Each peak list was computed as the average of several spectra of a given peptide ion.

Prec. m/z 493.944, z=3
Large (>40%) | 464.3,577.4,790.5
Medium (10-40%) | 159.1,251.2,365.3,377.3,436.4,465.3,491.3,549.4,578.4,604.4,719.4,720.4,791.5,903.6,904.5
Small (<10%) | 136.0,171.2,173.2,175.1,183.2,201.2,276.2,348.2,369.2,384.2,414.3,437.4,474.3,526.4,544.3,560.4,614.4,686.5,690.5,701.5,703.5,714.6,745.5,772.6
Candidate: HLNVIIADINTEK
Reliability: 0.99
Cleavages seen: 10 of 12; Order not shown by the fragments: H1-L2, E12-K13
Ion assignments: 276.2: y2+, 377.3: y3+, 491.3: y4+, 604.4: y5+, 719.4: y6+, 790.5: y7+, 903.6: y8+, 251.2: b2+, 365.3: b3+, 183.2: b3++, 464.3: b4+, 577.4: b5+, 690.5: b6+, 474.3: y4-NH3+, 701.5: y6-H2O+, 772.6: y7-H2O+, 348.2: b3-NH3+, 560.4: b5-NH3+, 436.4: a4+, 549.4: a5+ or y10-H2O++, 465.3: b4+ isotope, 578.4: b5+ isotope, 720.4: y6+ isotope, 791.5: y7+ isotope, 904.5: y8+ isotope

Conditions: Source organism: Zea mays. Acquired with HCD fragmentation. Low-resolution MS/MS; allow 0.5 m/z on fragment masses.